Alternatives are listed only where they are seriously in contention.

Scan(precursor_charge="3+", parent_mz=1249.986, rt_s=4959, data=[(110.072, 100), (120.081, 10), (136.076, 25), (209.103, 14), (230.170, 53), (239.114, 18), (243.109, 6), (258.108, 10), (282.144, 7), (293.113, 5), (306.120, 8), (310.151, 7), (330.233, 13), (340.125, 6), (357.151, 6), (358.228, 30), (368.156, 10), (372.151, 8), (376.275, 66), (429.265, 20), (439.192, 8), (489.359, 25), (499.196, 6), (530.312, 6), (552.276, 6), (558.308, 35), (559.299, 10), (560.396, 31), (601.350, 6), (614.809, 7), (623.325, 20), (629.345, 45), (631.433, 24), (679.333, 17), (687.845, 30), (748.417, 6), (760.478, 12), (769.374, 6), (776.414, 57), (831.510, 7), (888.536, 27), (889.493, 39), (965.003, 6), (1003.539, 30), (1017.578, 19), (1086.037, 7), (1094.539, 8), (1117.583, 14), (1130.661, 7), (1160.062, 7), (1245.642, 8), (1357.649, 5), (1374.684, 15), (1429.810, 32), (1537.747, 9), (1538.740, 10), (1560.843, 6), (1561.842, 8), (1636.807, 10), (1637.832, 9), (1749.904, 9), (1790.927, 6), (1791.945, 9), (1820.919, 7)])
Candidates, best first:
* [TMT6plex]-QAEAFLNNQEYVLAHTEMPTTLEGAEAAIK[TMT6plex] - 0.99
PTMs: a TMT 6/10/11-plex tag on the N-terminus and a TMT 6/10/11-plex tag on K30
Calculated monoisotopic mass: 3746.9231 Da
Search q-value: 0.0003
Protein match: Spectrin beta chain (SPTBN1, G1SN11)
Location: 1180-1209
Residues whose order the peaks leave open: A14-H15, T16-E17, P19-T21
Peaks accounted for: 110.072 (immonium H); 120.081 (immonium F); 136.076 (immonium Y); 209.103 (int. AH); 230.170 (tag ion); 239.114 (int. HT); 243.109 (int. NQ); 258.108 (int. QE); 293.113 (int. EY); 310.151 (int. AHT); 330.233 (a1); 357.151 (int. NNQ); 358.228 (b1); 368.156 (int. HTE); 372.151 (int. NQE); 376.275 (y1); 429.265 (b2); 439.192 (int. AHTE); 489.359 (y2); 499.196 (int. HTEM); 530.312 (a3); 558.308 (b3); 560.396 (y3); 601.350 (a4); 629.345 (b4); 631.433 (y4); 748.417 (a5); 760.478 (y5); 776.414 (b5); 831.510 (y6); 888.536 (y7); 889.493 (b6); 1003.539 (b7); 1017.578 (y8); 1086.037 (b17-NH3 2+); 1094.539 (b17 2+); 1117.583 (b8); 1130.661 (y9); 1160.062 (b18 2+); 1245.642 (b9); 1357.649 (b10-NH3); 1374.684 (b10); 1429.810 (y12); 1537.747 (b11); 1538.740 (b11 isotope); 1560.843 (y13); 1561.842 (y13 isotope); 1636.807 (b12); 1749.904 (b13); 1790.927 (y15); 1791.945 (y15 isotope)

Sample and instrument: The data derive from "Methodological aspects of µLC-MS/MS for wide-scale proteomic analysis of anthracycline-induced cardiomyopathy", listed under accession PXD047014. This sample is of Oryctolagus cuniculus origin. LV myocardium lysed in SDC/urea, TCEP/MMTS, acetone precipitation, Lys-C/trypsin digestion, TMT 10-plex labelling and pooling, high-pH reversed-phase fractionation, microflow (HALO C18, 1 mm) or nanoflow LC on Q Exactive Plus, positive mode MS2. Sample details: strain: New Zealand White; material: left ventricular myocardium; tmt channels: daunorubicin-treated and saline control, 3 animals each. Protease: trypsin. Ion dissociation was performed by HCD.